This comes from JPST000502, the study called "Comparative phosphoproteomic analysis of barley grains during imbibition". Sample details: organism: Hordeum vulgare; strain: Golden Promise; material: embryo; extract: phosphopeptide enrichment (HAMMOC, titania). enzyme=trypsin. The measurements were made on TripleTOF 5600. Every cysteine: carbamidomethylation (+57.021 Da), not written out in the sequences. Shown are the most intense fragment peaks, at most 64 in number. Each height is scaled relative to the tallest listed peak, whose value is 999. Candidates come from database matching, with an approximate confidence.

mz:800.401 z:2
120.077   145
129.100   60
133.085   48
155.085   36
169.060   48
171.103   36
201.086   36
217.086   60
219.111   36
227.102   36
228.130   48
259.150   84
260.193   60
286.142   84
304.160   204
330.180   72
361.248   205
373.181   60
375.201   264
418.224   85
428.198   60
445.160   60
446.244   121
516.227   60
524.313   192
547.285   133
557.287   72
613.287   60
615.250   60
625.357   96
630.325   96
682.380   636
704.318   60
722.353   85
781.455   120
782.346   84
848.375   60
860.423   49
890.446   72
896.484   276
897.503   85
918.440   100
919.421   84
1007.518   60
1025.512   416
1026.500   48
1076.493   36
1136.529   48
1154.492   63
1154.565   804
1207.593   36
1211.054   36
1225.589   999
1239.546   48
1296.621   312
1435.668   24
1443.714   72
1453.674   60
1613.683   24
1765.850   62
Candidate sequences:
1) GVFAAEEDVGTYTIK | 99%
Modifications: none; Monoisotopic mass: 1598.7828 Da; Matched intensity: 72%; Backbone bonds with an ion: 13 of 14; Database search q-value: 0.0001; Observed mass: 1598.787 Da
Peak labels:
260.193  y2
361.248  y3
524.313  y4
625.357  y5
682.380  y6
781.455  y7
896.484  y8
1025.512  y9
1154.565  y10
1225.589  y11
1296.621  y12
1443.714  y13
722.353  y13++
304.160  b3
375.201  b4
446.244  b5
704.318  b7
1076.493  b11
1239.546  b12
1453.674  b14
1007.518  y9-H2O
1136.529  y10-H2O
1207.593  y11-H2O
1435.668  b14-H2O
129.100  a2
201.086  internal-AE
219.111  internal-FA
445.160  internal-AEED